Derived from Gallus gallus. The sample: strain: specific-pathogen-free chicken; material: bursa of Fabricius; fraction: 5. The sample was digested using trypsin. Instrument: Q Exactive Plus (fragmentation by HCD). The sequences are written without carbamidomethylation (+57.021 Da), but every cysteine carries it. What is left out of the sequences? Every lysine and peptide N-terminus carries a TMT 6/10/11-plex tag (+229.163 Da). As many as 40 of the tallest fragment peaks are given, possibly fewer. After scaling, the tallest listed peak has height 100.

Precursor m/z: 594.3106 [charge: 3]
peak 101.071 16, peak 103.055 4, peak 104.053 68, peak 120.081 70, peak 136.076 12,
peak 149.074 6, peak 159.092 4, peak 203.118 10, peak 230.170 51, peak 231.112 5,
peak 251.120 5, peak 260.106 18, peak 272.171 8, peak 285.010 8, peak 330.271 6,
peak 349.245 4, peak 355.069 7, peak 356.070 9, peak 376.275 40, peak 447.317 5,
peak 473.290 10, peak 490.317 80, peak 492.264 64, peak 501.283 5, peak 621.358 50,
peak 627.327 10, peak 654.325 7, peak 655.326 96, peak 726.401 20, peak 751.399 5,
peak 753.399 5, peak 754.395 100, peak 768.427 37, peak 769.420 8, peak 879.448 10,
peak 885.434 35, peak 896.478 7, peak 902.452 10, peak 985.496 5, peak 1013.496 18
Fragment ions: y1 +K 376.28, y2 +N 490.32, y3 +M 621.36, y4 +F 768.43, y5 +Q 896.48, b2 +FD 492.26, b3 +Y 655.33, b4 +V 754.40, b5 +M 885.43, b6 +Q 1013.50, y2-NH3 473.29, y4-NH3 751.40, a1 349.25, a3 627.33, a4 726.40, a6 985.50, int MQ 260.11, immonium Q 101.07, immonium M 104.05, immonium F 120.08, immonium Y 136.08, intact tag 230.17
Likeliest peptide: FDYVMQFMNK
Confidence: 99%
Runners-up: none found
Mods: only the fixed ones | Elemental formula: C77[13C]8H127N15[15N]2O20S2 | Theoretical neutral mass: 1779.9094 Da | Mass error: +0.3 ppm | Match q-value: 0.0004 | Residues whose order the peaks leave open: F1-D2